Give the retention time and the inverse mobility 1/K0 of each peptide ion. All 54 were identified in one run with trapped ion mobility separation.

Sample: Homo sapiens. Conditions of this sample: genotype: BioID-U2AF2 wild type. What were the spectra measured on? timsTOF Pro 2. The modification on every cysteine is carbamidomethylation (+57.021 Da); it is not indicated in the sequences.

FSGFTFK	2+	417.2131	59.4	0.775
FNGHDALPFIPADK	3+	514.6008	66.7	0.784
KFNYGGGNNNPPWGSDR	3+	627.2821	48.2	0.818
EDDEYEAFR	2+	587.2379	47.3	0.918
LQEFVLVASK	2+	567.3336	64.4	0.908
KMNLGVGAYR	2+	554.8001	40.1	0.910
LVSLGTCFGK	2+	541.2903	59.4	0.900
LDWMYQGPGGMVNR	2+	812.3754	72.8	1.064
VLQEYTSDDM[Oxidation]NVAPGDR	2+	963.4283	48.6	1.148
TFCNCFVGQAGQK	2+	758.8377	49.8	1.017
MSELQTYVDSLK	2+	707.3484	72.1	1.028
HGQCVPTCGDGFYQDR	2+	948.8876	42.3	1.119
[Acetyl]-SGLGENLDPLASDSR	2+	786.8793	79.5	1.074
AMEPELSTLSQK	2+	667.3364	56.0	0.990
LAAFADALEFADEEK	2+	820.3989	84.6	1.083
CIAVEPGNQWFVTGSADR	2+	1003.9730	74.5	1.181
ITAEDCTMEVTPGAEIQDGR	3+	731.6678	60.5	1.005
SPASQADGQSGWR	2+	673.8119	32.2	0.959
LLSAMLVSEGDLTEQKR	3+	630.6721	68.7	0.947
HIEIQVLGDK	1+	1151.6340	52.6	1.421
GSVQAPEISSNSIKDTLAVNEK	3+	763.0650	63.7	1.035
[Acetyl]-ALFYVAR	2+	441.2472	83.8	0.824
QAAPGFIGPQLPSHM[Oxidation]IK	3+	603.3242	59.4	0.989
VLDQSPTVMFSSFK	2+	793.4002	78.0	1.064
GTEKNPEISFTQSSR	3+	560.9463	39.6	0.892
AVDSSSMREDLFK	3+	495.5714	54.0	0.817
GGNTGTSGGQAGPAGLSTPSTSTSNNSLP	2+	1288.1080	62.7	1.299
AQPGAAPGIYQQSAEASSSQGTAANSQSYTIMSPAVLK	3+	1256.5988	76.9	1.179
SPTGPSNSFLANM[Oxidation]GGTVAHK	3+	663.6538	46.6	0.954
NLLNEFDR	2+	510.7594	61.9	0.874
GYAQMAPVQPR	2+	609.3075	45.8	1.002
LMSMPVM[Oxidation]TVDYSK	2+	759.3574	63.7	1.023
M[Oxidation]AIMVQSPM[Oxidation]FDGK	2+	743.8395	61.2	1.025
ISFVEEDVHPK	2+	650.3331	48.9	0.995
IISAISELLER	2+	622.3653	83.7	0.955
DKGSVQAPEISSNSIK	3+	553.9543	46.2	0.909
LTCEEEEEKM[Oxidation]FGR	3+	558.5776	38.2	0.881
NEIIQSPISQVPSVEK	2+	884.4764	68.7	1.114
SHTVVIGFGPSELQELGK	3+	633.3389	75.5	0.862
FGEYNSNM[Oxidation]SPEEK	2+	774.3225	35.1	1.020
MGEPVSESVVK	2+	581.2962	45.1	0.912
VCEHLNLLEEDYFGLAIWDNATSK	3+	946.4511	99.8	1.032
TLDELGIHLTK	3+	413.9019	61.5	0.785
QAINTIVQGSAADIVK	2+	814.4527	68.0	1.079
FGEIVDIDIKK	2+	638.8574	62.9	0.996
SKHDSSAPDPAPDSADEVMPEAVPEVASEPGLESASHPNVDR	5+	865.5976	67.8	1.067
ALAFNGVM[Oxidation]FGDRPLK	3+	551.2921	67.5	0.857
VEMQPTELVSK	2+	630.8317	55.3	0.968
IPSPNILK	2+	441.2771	55.0	0.807
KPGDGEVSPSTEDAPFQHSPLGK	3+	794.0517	53.7	0.954
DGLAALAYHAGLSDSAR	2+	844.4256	66.7	1.117
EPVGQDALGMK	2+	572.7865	46.0	0.918
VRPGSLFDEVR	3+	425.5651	55.1	0.761
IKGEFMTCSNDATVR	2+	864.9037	43.0	1.108